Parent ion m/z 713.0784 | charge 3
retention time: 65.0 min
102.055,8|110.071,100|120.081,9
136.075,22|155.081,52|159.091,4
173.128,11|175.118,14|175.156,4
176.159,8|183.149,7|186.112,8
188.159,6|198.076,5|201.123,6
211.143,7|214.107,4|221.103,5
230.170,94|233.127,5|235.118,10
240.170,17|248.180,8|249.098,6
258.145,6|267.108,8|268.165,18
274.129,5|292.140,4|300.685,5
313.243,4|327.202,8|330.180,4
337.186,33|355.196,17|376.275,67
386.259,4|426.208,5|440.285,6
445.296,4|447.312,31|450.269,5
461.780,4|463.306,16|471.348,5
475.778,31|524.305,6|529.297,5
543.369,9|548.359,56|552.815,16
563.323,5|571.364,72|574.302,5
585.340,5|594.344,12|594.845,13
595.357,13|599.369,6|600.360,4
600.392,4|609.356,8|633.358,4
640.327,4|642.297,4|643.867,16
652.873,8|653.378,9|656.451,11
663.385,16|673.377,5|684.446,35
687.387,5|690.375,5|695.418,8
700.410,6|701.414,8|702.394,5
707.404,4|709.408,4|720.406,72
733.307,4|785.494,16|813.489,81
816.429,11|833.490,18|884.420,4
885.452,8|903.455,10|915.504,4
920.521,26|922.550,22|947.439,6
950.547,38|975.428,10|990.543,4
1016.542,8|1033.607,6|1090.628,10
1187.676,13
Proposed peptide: (+229.16)-IK(+100.02)IEHPGLSIGDTAK(+229.16)
Conf.: 90%
Formula: C90[13C]8H163N21[15N]2O29; Precursor mass error: -2.9 ppm; Matched intensity: 73%; Cleavages seen: 13 of 14; Protein: High mobility group protein B2 (Hmgb2, P30681); Location: 113-127; Taxon: Mus musculus; Precursor neutral mass: 2136.213 Da; Order not shown by the fragments: I1-K2
Fragment ions: imm E (102.06), imm H (110.07), internal-PG (155.08), internal-LS-CO (173.13), internal-LS (201.12), tag ion (230.17), internal-HP (235.12), internal-EH-H2O (249.10), internal-GLS (258.15), internal-EH (267.11), internal-PGL (268.17), internal-HPG (292.14), internal-PGLS (355.20), y1 (376.28), y2 (447.31), b5++ (475.78), b6++ (524.31), a2 (543.37), y3 (548.36), b7++ (552.82), b2 (571.36), y10-H2O++ (585.34), y10++ (594.34), y10++ isotope (594.85), b8++ (609.36), b9-H2O++ (643.87), b9++ (652.87), b9++ isotope (653.38), a3 (656.45), y4 (663.39), b3 (684.45), b10-H2O++ (700.41), y5-H2O (702.39), parent-NH3+++ (707.40), b10++ (709.41), y5 (720.41), a4 (785.49), b4 (813.49), y6 (833.49), y7 (920.52), a5 (922.55), b5 (950.55), y8 (1033.61), y9 (1090.63), y10 (1187.68)

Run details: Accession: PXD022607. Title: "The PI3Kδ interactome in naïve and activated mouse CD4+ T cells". The specimen is from Mus musculus. Sample details: material: CD4+ T cell blasts; extract: streptavidin affinity purification; mixed: p110δ-AviTag vs control pull-down, unstimulated vs TCR-stimulated. Digested with trypsin. Spectra from Q Exactive Plus, fragmentation method HCD.